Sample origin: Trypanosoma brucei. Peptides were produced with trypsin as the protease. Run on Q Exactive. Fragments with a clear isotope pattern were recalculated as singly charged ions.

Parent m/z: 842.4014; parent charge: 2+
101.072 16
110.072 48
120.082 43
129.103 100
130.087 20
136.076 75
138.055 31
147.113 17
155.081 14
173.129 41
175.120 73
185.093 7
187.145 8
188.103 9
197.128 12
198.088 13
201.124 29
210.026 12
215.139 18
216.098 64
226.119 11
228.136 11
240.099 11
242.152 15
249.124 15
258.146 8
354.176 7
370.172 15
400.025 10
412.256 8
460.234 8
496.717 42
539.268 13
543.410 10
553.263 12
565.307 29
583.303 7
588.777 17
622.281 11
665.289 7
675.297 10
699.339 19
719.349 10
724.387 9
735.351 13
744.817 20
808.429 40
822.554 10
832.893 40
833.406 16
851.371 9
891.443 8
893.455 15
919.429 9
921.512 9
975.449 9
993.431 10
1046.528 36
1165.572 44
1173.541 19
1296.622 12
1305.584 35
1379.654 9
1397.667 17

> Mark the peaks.
175.120 = y1; 565.307 = y4; 808.429 = y6; 921.512 = y7; 1165.572 = y9; 1296.622 = y10; 1397.667 = y11; 699.339 = y11++; 216.098 = b2; 1379.654 = y11-H2O; 198.088 = b2-H2O; 370.172 = b4-H2O; 188.103 = a2; 101.072 = immonium Q; 136.076 = immonium Y

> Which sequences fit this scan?
NTATMDEIKDYVQR, probability 99%

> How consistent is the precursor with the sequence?
The computed m/z is 842.4040; the error is therefore -3.0 ppm.

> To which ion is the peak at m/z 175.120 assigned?
Ion y1 is the peak at m/z 175.120: the last residue (R), charge 1+.

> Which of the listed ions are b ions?
b2.

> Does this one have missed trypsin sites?
1, on the C-terminal side of K9.